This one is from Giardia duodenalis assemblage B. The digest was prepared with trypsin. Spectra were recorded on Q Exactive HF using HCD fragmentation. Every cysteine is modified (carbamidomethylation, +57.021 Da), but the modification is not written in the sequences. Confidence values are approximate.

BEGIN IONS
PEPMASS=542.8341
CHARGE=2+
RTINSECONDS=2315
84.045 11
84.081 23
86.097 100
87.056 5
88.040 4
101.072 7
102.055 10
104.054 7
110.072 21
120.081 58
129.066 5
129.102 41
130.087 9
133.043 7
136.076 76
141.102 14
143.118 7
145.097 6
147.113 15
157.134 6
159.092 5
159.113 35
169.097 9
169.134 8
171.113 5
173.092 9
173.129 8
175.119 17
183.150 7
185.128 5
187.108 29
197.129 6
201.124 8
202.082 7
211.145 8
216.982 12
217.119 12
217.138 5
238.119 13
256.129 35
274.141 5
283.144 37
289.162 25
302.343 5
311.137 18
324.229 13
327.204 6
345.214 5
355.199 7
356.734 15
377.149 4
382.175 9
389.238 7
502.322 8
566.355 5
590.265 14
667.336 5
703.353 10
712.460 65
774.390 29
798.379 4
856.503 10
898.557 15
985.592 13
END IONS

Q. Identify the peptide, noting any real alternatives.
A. VSSVPLLLEK
Probability: 99%

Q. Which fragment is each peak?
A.
* 84.05 = imm. E-H2O
* 84.08 = imm. K-NH3
* 86.10 = imm. L/I
* 102.06 = imm. E
* 129.10 = y1-H2O
* 130.09 = y1-NH3
* 147.11 = y1
* 159.11 = a2
* 169.10 = b2-H2O
* 187.11 = b2
* 256.13 = b3-H2O
* 274.14 = b3
* 324.23 = internal PLL
* 355.20 = b4-H2O
* 356.73 = y6++
* 389.24 = y3
* 502.32 = y4
* 566.36 = internal PLLLE
* 712.46 = y6
* 898.56 = y8
* 985.59 = y9

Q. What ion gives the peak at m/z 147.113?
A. For m/z 147.113, the assignment is y1: the last residue (K), charge 1+.

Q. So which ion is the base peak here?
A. At m/z 86.097: imm. L/I, corresponding to the immonium ion of leucine or isoleucine.